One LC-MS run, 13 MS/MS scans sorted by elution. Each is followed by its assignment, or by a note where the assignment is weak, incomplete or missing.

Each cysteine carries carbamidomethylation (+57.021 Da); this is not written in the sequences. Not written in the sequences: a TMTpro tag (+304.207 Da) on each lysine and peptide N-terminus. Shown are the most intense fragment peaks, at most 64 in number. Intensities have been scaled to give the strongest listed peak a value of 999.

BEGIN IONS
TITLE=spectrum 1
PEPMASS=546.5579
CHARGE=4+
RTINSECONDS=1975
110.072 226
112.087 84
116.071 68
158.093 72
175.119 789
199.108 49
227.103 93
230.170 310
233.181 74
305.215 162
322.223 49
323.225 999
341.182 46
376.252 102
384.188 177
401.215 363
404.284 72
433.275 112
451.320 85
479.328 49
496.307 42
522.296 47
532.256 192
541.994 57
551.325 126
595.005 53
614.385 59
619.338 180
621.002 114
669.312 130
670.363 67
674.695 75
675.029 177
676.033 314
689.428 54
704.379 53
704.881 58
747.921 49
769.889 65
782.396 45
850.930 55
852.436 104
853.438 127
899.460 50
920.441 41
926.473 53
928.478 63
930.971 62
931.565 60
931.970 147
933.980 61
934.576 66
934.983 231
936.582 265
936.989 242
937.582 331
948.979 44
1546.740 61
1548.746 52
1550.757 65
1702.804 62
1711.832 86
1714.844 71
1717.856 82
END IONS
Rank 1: no confident match

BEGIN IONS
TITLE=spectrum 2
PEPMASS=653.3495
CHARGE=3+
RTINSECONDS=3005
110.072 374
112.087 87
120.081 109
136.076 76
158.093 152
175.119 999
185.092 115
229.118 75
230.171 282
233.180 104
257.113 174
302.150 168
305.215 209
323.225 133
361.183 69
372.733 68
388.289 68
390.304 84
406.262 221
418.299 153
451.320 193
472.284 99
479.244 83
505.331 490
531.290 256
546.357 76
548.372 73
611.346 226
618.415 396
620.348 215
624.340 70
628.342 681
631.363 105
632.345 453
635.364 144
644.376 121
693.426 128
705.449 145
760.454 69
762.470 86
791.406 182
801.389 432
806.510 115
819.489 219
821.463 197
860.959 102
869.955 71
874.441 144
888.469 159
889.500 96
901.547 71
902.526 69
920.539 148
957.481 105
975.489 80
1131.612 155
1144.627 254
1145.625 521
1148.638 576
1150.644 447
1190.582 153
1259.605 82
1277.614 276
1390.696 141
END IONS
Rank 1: no reliable match

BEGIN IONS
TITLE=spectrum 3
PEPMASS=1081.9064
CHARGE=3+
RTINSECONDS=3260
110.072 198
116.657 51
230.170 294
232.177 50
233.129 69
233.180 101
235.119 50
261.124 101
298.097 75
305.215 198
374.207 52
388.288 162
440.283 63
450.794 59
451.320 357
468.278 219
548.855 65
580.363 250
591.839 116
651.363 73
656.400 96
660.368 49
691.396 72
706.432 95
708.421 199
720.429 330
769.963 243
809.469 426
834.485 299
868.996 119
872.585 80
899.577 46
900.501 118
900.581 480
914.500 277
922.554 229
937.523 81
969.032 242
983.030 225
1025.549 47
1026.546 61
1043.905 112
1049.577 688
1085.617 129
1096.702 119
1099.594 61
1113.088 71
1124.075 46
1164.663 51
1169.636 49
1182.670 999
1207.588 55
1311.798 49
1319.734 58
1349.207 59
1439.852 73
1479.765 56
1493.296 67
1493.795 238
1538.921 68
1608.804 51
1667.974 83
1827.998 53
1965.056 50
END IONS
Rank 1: unidentified

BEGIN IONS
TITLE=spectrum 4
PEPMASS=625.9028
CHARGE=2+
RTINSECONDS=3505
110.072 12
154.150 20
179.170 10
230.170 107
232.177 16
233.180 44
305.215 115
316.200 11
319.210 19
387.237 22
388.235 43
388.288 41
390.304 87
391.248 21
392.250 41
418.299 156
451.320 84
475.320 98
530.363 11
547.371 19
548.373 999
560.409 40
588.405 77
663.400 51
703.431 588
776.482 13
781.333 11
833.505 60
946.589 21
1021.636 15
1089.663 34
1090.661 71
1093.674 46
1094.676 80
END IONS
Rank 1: not identified

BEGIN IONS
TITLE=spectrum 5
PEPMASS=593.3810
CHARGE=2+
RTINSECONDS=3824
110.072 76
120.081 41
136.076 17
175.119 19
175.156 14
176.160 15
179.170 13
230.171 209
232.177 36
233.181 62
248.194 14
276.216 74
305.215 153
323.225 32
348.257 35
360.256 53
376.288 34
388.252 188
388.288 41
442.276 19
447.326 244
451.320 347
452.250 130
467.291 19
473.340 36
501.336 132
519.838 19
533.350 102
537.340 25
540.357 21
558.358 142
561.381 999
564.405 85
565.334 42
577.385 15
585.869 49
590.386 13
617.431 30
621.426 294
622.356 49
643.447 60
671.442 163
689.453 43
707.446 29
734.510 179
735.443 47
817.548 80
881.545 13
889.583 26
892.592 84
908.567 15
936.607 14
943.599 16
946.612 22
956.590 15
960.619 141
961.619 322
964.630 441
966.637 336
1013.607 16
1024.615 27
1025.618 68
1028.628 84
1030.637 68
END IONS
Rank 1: none found

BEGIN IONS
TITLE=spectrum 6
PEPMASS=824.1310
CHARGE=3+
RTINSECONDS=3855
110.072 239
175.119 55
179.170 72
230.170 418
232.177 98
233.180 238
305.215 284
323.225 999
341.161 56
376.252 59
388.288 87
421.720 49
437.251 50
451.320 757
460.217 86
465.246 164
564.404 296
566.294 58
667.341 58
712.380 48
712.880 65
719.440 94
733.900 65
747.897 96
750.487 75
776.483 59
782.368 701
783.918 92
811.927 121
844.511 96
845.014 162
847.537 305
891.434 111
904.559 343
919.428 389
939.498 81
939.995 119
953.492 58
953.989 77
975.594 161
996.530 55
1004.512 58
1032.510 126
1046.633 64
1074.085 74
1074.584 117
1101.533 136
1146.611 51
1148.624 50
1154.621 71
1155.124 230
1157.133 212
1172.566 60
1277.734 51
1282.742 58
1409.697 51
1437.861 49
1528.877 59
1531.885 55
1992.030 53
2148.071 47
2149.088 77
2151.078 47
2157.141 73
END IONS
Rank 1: unassigned

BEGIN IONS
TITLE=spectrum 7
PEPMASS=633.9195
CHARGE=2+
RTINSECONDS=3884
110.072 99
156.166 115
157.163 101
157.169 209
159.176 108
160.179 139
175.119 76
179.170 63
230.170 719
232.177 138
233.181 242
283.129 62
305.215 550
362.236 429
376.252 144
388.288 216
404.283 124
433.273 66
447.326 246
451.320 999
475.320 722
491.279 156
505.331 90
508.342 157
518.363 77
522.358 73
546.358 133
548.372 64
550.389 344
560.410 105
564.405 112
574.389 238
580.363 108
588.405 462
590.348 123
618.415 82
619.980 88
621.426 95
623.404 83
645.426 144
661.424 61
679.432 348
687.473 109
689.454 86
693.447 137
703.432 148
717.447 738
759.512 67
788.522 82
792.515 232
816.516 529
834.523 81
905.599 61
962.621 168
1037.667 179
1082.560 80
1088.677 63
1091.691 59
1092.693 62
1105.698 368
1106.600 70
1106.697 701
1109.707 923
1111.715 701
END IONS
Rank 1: unidentified

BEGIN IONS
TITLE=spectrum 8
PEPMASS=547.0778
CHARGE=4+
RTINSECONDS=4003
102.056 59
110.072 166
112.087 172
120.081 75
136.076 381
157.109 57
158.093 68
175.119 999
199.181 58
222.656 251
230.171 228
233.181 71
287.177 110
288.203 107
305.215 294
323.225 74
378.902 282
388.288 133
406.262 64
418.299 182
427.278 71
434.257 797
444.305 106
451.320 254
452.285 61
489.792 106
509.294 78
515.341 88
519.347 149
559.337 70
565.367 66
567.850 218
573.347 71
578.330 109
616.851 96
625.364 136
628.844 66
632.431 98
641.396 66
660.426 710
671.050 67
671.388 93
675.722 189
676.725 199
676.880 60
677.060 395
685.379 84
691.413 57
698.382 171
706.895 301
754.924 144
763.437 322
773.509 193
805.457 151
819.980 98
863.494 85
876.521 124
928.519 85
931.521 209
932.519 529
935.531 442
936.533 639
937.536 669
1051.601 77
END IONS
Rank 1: ELILYDKEEIRR
How sure: uncertain
Also possible: ELILYDKEELRR (uncertain)
Mass alone cannot separate the I and L versions.
Peak identities for the leading candidate: 102.056: imm. E; 112.087: imm. R-NH3; 136.076: imm. Y; 157.109: y1-H2O; 158.093: y1-NH3; 175.119: y1; 222.656: y3++; 287.177: y4++; 305.215: intact tag; 378.902: y6+++; 406.262: a1; 427.278: y3-NH3; 434.257: b1; 444.305: y3; 509.294: y9+++; 519.347: a2; 559.337: y6-NH3++; 567.850: y6++; 573.347: y4; 616.851: y7-NH3++; 625.364: y7++; 632.431: a3; 660.426: b3; 698.382: y8-NH3++; 706.895: y8++; 754.924: y9-NH3++; 763.437: y9++; 773.509: b4; 819.980: y10++; 876.521: y11++; 1051.601: b6

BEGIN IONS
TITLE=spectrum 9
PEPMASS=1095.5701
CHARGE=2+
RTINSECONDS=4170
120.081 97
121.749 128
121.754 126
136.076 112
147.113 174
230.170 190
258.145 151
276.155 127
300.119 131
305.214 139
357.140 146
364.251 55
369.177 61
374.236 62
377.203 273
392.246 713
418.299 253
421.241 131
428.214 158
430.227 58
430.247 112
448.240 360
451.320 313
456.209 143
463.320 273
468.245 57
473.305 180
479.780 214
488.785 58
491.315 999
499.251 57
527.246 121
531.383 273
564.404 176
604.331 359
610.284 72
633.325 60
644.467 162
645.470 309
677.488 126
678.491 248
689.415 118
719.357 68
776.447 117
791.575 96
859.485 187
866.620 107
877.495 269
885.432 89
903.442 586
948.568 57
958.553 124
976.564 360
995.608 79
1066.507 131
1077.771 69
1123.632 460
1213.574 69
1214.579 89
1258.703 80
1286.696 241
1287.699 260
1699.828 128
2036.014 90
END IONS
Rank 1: none found

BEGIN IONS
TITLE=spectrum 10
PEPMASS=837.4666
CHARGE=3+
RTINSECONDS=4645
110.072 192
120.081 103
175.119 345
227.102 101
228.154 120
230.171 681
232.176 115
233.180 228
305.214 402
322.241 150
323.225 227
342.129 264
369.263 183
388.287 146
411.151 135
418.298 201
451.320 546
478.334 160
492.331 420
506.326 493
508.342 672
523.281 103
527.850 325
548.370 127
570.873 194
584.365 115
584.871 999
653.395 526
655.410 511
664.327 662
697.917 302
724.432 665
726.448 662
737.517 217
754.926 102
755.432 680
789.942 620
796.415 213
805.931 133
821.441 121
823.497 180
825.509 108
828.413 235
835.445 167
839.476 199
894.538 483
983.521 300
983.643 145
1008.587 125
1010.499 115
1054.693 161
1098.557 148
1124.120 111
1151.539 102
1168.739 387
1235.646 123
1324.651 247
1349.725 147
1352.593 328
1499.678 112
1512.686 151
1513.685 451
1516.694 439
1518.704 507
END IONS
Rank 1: no reliable match

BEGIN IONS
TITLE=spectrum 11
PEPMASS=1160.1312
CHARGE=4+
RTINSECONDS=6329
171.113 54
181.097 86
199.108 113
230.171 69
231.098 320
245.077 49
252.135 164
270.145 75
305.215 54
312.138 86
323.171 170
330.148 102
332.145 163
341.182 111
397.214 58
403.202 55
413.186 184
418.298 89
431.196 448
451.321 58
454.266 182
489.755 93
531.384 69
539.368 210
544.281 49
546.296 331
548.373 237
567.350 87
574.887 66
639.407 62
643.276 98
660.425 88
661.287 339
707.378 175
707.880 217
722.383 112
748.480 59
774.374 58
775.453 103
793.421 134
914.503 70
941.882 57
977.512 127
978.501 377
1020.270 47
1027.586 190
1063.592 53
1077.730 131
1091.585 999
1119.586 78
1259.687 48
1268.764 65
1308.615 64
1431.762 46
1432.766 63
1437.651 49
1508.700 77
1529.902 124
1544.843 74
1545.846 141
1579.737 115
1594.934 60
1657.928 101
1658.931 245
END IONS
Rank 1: LLEDSDSEDEAAPSPLQPALRPNPTAILDEAPKPK
How sure: probable
Also possible: -
Theoretical neutral mass: 4636.5058 Da
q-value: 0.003
From protein: Splicing factor YJU2 (YJU2, Q9BW85)
Location: 207-241
Protein's organism: Homo sapiens
Peak identities: 252.135: int(PTA-H2O); 270.145: int(PTA); 305.215: intact tag; 418.298: b1; 451.321: y1; 531.384: b2; 539.368: y4++; 548.373: y2; 574.887: y5++; 639.407: y6++; 660.425: b3; 775.453: b4; 977.512: b6; 1020.270: y23+++; 1077.730: y4; 1268.764: y18++; 1308.615: b9; 1437.651: b10; 1508.700: b11; 1529.902: y23++; 1579.737: b12

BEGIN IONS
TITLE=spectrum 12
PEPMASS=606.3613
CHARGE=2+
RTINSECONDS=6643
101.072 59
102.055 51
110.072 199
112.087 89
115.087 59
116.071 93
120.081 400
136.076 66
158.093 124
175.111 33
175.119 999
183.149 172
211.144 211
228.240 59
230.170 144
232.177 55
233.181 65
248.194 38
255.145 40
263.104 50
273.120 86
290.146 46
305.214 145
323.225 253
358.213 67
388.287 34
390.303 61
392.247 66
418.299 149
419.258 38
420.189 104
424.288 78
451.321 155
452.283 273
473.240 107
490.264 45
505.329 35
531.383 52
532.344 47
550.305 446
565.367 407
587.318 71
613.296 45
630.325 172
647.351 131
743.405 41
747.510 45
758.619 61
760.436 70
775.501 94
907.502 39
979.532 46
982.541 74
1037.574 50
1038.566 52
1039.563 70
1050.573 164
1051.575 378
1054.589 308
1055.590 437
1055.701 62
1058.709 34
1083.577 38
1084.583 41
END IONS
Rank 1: FLPLFDR
How sure: probable
Also possible: -
Theoretical neutral mass: 1210.7035 Da
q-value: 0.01
From protein: 10 kDa heat shock protein, mitochondrial (HSPE1, P61604)
Location: 9-15
Protein's organism: Homo sapiens
Peak identities: 112.087: imm. R-NH3; 120.081: imm. F; 158.093: y1-NH3; 175.119: y1; 183.149: int(LP-CO); 211.144: int(LP); 263.104: int(FD); 273.120: y2-NH3; 290.146: y2; 305.214: intact tag; 358.213: int(PLF); 420.189: y3-NH3; 424.288: a1; 452.283: b1; 473.240: int(PLFD); 550.305: y4; 565.367: b2; 630.325: y5-NH3; 647.351: y5; 743.405: y6-NH3; 747.510: a4; 760.436: y6; 775.501: b4

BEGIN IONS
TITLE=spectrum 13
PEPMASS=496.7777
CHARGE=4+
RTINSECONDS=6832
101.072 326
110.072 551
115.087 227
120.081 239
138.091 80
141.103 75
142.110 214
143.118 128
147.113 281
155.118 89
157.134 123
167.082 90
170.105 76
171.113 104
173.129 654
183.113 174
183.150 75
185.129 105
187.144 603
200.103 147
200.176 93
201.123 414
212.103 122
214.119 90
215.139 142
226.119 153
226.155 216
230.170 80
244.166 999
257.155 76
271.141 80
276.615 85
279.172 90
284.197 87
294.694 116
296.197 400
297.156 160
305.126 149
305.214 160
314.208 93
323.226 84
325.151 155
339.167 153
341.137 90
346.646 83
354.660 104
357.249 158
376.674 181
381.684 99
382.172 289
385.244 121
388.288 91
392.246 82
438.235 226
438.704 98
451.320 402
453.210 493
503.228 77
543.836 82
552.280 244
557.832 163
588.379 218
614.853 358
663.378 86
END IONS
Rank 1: not identified

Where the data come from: Cells lysed in strong lysis buffer, trypsin digestion, TMT labelling, glycopeptide enrichment with phenylboronic acid beads (glyco proteome), off-line pre-fractionation, nano-LC-MS/MS on Orbitrap (Q Exactive Plus / Exploris 480). Sample details: organism: Homo sapiens; influenza A virus; strain: A549; material: cells; fraction: F14. The proteins had been digested by trypsin. The fragmentation method was HCD.